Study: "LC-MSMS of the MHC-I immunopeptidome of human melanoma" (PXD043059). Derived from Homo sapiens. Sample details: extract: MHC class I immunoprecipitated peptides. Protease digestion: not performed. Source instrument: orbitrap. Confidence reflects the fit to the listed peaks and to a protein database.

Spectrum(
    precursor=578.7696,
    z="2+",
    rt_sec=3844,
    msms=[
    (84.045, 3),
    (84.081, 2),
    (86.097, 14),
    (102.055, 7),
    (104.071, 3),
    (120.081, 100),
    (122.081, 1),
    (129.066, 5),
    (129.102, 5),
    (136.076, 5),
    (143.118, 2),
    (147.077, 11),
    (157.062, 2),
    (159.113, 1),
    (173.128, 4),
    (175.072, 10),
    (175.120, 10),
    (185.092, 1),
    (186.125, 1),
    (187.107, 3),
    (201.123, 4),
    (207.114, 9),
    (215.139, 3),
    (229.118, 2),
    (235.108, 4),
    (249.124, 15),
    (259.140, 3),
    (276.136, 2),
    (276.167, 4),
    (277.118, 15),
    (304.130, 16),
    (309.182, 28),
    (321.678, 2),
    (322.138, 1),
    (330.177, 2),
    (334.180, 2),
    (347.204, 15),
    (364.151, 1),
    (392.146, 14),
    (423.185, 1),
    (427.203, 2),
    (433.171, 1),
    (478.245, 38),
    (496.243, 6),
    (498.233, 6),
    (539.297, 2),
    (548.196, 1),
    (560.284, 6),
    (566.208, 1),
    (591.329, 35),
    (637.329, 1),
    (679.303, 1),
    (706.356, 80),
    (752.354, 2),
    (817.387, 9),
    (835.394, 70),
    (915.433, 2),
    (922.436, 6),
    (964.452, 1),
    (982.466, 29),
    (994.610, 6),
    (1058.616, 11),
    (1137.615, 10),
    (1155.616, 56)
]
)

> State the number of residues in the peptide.
The peptide is 10 residues long.

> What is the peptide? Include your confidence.
SSFEDIMATR, near certain

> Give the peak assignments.
84.045 immonium E-H2O | 86.097 immonium L/I | 102.055 immonium E | 120.081 immonium F | 147.077 a2+ | 157.062 b2-H2O+ | 175.072 b2+ | 175.120 y1+ | 201.123 int DI-CO | 207.114 int SF-CO | 229.118 int DI | 235.108 int SF | 249.124 int FE-CO | 259.140 y2-NH3+ | 276.167 y2+ | 277.118 int FE | 304.130 b3-H2O+ | 322.138 b3+ | 330.177 y3-NH3+ | 347.204 y3+ | 364.151 int SFE | 392.146 int FED | 433.171 b4-H2O+ | 478.245 y4+ | 548.196 b5-H2O+ | 566.208 b5+ | 591.329 y5+ | 706.356 y6+ | 817.387 y7-H2O+ | 835.394 y7+ | 964.452 y8-H2O+ | 982.466 y8+

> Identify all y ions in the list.
y1, y2, y3, y4, y5, y6, y7 and y8.